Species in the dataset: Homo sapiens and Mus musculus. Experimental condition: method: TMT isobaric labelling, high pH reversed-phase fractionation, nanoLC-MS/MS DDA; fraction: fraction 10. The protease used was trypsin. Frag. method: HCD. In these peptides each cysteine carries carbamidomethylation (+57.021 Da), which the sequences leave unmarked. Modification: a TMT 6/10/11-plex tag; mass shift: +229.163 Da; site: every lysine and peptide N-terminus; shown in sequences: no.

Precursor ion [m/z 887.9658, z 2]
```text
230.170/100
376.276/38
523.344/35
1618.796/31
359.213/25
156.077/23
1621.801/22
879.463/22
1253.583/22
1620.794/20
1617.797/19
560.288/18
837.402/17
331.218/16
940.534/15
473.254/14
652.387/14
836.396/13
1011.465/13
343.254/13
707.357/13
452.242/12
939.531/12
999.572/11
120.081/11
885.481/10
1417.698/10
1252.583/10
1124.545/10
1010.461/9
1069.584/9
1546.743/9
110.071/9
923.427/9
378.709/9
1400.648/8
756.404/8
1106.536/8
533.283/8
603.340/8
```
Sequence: ENSFESSLEFK
Assignment confidence: very strong, 99%
Modified residues: only the fixed ones; Elemental formula: C74[13C]8H125N15[15N]2O26; Error: -1.1 ppm; Explained intensity: 52%; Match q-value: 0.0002; Residues whose order the peaks leave open: none
Identified fragments: 120.081 imm. F | 230.170 intact tag | 331.218 a1 | 359.213 b1 | 376.276 y1 | 473.254 b2 | 523.344 y2 | 560.288 b3 | 652.387 y3 | 707.357 b4 | 836.396 b5 | 879.463 prec-17^2 | 923.427 b6 | 939.531 y6 | 1010.461 b7 | 1252.583 b9